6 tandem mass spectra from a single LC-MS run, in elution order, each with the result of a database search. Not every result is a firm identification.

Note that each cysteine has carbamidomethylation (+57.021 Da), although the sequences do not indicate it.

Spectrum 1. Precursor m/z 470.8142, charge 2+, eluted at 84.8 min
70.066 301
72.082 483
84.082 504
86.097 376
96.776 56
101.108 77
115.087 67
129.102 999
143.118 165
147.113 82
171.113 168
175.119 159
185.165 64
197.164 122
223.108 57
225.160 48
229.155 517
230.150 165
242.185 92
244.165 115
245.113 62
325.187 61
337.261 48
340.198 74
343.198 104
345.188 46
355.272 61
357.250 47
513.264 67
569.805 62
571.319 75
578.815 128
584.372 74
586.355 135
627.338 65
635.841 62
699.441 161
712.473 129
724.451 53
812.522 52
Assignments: {"229.155": "y2+ +PL", "357.250": "y3+ +K", "586.355": "y6+ +GAT", "699.441": "y7+ +I", "812.522": "y8+ +L", "242.185": "b2+ +KL", "355.272": "b3+ +I", "584.372": "b6+ +GAT", "712.473": "b7+ +K", "225.160": "b2-NH3+", "337.261": "b3-H2O+", "101.108": "a1+", "343.198": "internal IGAT", "70.066": "immonium P", "84.082": "immonium K-NH3", "86.097": "immonium L/I"}
Shortlist:
1. KLIGATKPL, probability 99%

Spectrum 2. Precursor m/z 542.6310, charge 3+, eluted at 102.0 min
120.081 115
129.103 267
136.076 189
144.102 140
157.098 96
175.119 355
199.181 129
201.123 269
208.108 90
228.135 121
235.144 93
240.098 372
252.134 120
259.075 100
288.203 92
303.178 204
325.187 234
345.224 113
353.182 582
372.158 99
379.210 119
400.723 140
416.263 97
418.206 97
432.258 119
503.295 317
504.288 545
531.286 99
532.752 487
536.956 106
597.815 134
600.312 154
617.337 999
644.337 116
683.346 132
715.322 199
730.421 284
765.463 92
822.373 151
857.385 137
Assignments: {"175.119": "y1+ +R", "432.258": "y4+ +LSG", "644.337": "y6+ +PD", "400.723": "y7++ +R", "504.288": "y13+++", "597.815": "b10++", "536.956": "p-NH3+++"}
Shortlist:
1. DRQVLVDRPDLSGR, probability 75%

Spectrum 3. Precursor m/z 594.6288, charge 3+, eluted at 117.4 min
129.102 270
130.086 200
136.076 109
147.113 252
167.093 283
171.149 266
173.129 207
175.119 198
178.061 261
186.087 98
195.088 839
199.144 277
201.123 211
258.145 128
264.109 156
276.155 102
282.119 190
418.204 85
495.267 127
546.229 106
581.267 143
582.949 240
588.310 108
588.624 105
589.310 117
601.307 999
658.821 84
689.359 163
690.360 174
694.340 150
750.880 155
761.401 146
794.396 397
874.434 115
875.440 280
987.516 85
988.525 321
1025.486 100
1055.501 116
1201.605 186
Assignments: {"147.113": "y1+ +K", "276.155": "y2+ +E", "495.267": "y8++", "1201.605": "y10+ +PD", "601.307": "y10++", "658.821": "y11++ +D", "694.340": "y12++ +A", "750.880": "y13++ +L", "794.396": "y14++ +S", "195.088": "b2+ +GH", "282.119": "b3+ +S", "581.267": "b6+ +LAD", "129.102": "y1-H2O+", "130.086": "y1-NH3+", "258.145": "y2-H2O+", "264.109": "b3-H2O+", "167.093": "a2+", "588.624": "p-H2O+++", "173.129": "internal SL-CO", "201.123": "internal SL"}
Shortlist:
1. GHSLADPDE(+14.02)LRSAE(+14.02)EK, probability 30%
2. GHSLADPDELR(+14.02)SAE(+14.02)EK, probability 20%
3. GHSLADPDE(+14.02)LR(+14.02)SAEEK, probability 20%
4. GHSLADPD(+14.02)ELRSAE(+14.02)EK, probability 5%
The fragments leave the site open.

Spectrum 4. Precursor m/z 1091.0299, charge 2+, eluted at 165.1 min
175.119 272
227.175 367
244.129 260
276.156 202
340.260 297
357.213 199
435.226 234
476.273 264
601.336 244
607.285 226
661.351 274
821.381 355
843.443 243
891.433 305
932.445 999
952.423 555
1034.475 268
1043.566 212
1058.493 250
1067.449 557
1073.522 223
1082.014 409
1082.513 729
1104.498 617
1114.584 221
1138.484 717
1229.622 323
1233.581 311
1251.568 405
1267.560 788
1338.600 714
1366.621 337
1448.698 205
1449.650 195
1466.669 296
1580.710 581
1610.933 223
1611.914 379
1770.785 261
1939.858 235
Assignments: {"607.285": "y5+", "932.445": "y8+ +PEV", "1104.498": "y10+ +GD", "1267.560": "y11+ +Y", "1366.621": "y12+ +V", "1770.785": "y16+", "227.175": "b2+ +LL", "340.260": "b3+ +L"}
Shortlist:
1. LLLASTSEVYGDPEVHPQPE, probability 90%

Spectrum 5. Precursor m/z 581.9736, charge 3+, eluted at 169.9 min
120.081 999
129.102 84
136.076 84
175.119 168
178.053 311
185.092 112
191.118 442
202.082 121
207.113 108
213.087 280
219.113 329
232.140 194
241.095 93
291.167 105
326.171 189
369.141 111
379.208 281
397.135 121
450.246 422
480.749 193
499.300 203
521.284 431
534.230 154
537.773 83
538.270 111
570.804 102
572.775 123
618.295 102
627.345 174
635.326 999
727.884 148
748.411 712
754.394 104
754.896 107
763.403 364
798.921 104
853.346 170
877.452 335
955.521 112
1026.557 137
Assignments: no assignments
Shortlist: unknown

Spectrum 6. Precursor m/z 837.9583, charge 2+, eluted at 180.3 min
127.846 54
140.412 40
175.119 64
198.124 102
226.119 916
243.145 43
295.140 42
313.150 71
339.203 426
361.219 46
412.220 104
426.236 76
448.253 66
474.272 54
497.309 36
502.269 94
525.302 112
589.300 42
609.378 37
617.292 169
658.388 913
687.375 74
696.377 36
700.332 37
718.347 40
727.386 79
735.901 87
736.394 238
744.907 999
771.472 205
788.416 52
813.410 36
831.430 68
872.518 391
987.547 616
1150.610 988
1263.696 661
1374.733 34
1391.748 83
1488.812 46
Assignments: no assignments
Shortlist: unassigned

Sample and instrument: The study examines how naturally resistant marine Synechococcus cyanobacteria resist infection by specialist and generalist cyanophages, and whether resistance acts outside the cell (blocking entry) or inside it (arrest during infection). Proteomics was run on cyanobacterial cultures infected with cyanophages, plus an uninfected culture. Conditions of this sample: organism: Synechococcus; treatment: cyanophage infection. Proteins were cut into peptides with trypsin. How were the spectra acquired? On Q Exactive, using HCD.